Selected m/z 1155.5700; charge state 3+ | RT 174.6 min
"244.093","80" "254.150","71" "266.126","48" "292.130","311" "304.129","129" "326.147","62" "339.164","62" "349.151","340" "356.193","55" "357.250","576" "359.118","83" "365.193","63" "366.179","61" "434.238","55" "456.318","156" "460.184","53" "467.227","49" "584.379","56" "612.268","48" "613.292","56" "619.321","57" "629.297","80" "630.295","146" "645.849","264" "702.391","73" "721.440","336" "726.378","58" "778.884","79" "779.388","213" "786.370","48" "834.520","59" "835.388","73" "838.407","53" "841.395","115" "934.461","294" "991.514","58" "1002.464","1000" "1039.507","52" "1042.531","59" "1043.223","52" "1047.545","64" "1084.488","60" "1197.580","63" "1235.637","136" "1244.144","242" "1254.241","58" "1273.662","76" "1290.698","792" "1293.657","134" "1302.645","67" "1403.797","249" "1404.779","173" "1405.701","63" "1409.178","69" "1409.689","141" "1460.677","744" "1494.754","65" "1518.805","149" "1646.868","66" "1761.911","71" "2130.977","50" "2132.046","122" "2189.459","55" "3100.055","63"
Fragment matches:
m/z 357.250: y3 +PIK
m/z 456.318: y4 +V
m/z 584.379: y5 +Q
m/z 721.440: y6 +H
m/z 834.520: y7 +I
m/z 1290.698: y11
m/z 645.849: y11++
m/z 1403.797: y12 +L
m/z 702.391: y12++
m/z 1518.805: y13 +D
m/z 1646.868: y14 +Q
m/z 1761.911: y15 +D
m/z 1244.144: y22++
m/z 1409.689: y25++ +SQ(deam)D
m/z 1494.754: y27++ +GL
m/z 349.151: b3 +GQY
m/z 1273.662: y11-NH3
m/z 1235.637: y22-NH3++
m/z 460.184: b4-NH3
m/z 629.297: b6-H2O
m/z 630.295: b6-NH3
m/z 244.093: internal-DQ
m/z 266.126: internal-HQ
m/z 292.130: internal-QY
m/z 326.147: internal-PNN
m/z 359.118: internal-DQD
m/z 365.193: internal-HQV
m/z 613.292: internal-PNSLSN
Rank 1: GQYQGLSQ(deam)DPNSLSNLDQDLPNNMIHQVPIK
Assignment confidence: 0.65
Lower-ranked matches: GQYQGLSQDPNSLSNLDQDLPNNMIHQVPIK as its M+1 isotope (confidence 0.15); something unlisted (confidence 0.20)
Neutral mass: 3463.688 Da

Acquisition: Organism: Homo sapiens. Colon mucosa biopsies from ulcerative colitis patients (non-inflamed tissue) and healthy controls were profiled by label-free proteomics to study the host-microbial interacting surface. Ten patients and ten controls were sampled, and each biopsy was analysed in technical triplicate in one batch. Sample conditions: material: colon mucosa biopsy (sigmoid); clinical group: healthy control; method: nanoLC C18, Q Exactive Plus, positive DDA, label-free. Proteins were digested with trypsin. Acquired with HCD fragmentation.